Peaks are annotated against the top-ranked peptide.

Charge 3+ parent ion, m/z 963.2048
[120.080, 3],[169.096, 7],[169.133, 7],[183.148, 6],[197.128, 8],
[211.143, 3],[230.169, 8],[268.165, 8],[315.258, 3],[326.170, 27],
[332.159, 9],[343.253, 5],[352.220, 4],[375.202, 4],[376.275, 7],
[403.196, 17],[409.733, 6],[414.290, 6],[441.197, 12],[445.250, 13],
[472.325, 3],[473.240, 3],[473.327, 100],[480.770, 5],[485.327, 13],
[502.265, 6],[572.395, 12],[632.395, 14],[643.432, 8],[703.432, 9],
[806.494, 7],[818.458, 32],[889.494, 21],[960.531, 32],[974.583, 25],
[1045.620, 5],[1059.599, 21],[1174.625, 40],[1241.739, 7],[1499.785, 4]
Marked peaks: 376.275 = y1, 473.327 = y2, 572.395 = y3, 643.432 = y4, 806.494 = y5, 974.583 = y7, 1045.620 = y8, 1241.739 = y10, 343.253 = b1, 414.290 = b2, 485.327 = b3, 632.395 = b4, 703.432 = b5, 818.458 = b6, 889.494 = b7, 960.531 = b8, 1059.599 = b9, 1174.625 = b10, 1499.785 = b13, 315.258 = a1, 169.096 = int AP, 169.133 = int PV-CO, 183.148 = int PI-CO, 197.128 = int PV, 211.143 = int PI, 268.165 = int PVA, 326.170 = int DPI, 332.159 = int PAY, 403.196 = int APAY, 441.197 = int DPID, 473.240 = int PIDF, 502.265 = int PAYAV, 120.080 = immonium F, 230.169 = cleaved tag
Candidate: [+229.1629]-IAAFADAAVDPIDFPVAPAYAVPK[+229.1629] (confidence 99%)
PTMs: a TMT 6/10/11-plex tag on the N-terminus and a TMT 6/10/11-plex tag on K24 | Chemical formula: C132[13C]8H213N27[15N]2O36 | Theoretical neutral mass: 2886.5937 Da | Mass error: -0.4 ppm | Cleavages seen: 19 of 23 | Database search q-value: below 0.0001 | Protein: Acetyl-CoA acetyltransferase, mitochondrial (ACAT1, A0ABI7XE45) | Precursor neutral mass: 2886.593 Da | Order taken from the database: P11-D13, P15-V16, P18-A19

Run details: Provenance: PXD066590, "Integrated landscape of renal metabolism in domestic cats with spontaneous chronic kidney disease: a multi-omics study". Origin (species): Felis catus. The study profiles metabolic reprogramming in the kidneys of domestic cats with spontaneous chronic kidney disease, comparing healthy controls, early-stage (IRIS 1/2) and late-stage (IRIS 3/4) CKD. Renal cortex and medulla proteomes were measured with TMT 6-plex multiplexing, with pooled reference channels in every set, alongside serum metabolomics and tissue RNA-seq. The sample: material: kidney cortex. Digestion was done with trypsin. The instrument in this experiment was Orbitrap Fusion Lumos.